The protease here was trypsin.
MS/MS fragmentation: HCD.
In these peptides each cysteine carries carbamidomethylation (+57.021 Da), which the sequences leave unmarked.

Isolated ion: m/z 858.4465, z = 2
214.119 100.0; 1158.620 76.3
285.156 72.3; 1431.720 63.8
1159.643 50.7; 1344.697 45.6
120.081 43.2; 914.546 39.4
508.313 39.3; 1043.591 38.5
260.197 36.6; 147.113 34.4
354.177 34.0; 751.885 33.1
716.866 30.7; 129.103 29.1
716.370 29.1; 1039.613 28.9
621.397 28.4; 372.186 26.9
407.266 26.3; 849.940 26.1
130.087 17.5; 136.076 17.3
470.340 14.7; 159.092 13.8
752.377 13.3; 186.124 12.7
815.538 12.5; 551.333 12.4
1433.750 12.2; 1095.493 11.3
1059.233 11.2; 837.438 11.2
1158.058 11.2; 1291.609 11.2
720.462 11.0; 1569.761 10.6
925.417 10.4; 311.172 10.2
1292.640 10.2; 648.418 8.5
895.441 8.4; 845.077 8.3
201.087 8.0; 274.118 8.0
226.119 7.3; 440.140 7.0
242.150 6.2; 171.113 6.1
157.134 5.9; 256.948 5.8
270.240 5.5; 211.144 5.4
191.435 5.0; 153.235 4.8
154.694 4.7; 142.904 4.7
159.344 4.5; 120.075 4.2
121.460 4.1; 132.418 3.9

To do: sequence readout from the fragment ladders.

The precursor ion at m/z 858.4465 carries charge 2+, so its neutral mass is 1714.878 Da.

The y series is read from the C-terminus and starts from water plus a proton (19.018):
y1 147.113: +128.095 = K
y2 260.197: +113.084 = L/I
y3 407.266: +147.069 = F
y4 508.313: +101.047 = T
y5 621.397: +113.084 = L/I
y6 720.462: +99.065 = V
y8 914.546: +194.084 = a gap, perhaps G + H
y9 1043.591: +129.045 = E
y10 1158.620: +115.029 = D
y11 1344.697: +186.077 = W
y12 1431.720: +87.023 = S
The last y ion falls 284.17 short of MH+, which corresponds to a gap, perhaps Q + R

Series: b; read from: N-terminus; start: a proton (1.007):
b2 214.119: +213.112 = a gap, perhaps G + R, or N + V
b3 285.156: +71.037 = A
b4 372.186: +87.030 = S
b? 1095.493: +723.307 = an open gap
b? 1569.761: +474.268 = an open gap
Beyond the last b ion, up to the whole peptide (MH+, less water): 128.11 = K

Result: <213.112>ASWDE<194.084>VLTFLK, incomplete where a mass is shown. L is written for L/I.

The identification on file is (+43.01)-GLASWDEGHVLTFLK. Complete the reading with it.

- (+43.01)-GL: calculated 213.111, observed 213.112
- GH: calculated 194.080, observed 194.084
Whole peptide: calculated 1714.868 Da, measured 1714.878.

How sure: 99%
Annotated peaks:
147.113 y(1)
260.197 y(2)
407.266 y(3)
508.313 y(4)
621.397 y(5)
720.462 y(6)
914.546 y(8)
1043.591 y(9)
1158.620 y(10)
1344.697 y(11)
1431.720 y(12)
716.370 y(12)++
751.885 y(13)++
214.119 b(2)
285.156 b(3)
372.186 b(4)
1095.493 b(10)
1569.761 b(14)
129.103 y(1)-H2O
130.087 y(1)-NH3
354.177 b(4)-H2O
1291.609 b(12)-H2O
186.124 a(2)
274.118 int SW
120.081 Imm-F
159.092 Imm-W
716.866 y(12)++ 13C